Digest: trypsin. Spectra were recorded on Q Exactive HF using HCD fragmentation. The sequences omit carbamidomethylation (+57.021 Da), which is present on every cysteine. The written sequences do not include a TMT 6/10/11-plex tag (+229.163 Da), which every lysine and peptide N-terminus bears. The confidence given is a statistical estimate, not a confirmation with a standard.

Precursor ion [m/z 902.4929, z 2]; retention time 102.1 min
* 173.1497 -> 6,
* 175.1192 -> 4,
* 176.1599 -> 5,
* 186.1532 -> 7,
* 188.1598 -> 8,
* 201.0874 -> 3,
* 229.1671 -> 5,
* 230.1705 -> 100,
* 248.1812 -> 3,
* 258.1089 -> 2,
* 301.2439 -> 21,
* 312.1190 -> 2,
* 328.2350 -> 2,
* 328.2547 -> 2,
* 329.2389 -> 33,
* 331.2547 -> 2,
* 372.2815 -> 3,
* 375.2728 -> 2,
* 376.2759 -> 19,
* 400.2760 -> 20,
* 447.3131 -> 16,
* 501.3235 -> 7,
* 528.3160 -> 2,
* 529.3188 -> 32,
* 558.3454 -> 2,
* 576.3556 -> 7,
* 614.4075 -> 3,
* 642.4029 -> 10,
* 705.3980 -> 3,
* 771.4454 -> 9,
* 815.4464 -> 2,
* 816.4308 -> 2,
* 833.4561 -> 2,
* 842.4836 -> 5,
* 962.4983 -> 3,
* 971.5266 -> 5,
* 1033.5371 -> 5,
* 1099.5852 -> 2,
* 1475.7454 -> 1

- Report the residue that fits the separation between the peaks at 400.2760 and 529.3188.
  Subtraction gives 129.0428, which matches the residue mass of glutamate (E) (129.0426).

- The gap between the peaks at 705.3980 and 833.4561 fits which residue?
  It works out to 128.0581, which fits glutamine (Q) (residue mass 128.0586).

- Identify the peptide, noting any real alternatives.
  VAEIEAEQEEAK
Probability correct: 99%
Could also be: none found

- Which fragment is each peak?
  201.0874: int(AE); 230.1705: intact tag; 258.1089: int(EQ); 301.2439: a_1; 329.2389: b_1; 372.2815: a_2; 376.2759: y_1; 400.2760: b_2; 447.3131: y_2; 501.3235: a_3; 529.3188: b_3; 558.3454: y_3-H2O; 576.3556: y_3; 614.4075: a_4; 642.4029: b_4; 705.3980: y_4; 771.4454: b_5; 815.4464: y_5-H2O; 816.4308: y_5-NH3; 833.4561: y_5; 842.4836: b_6; 962.4983: y_6; 971.5266: b_7; 1033.5371: y_7; 1099.5852: b_8; 1475.7454: y_11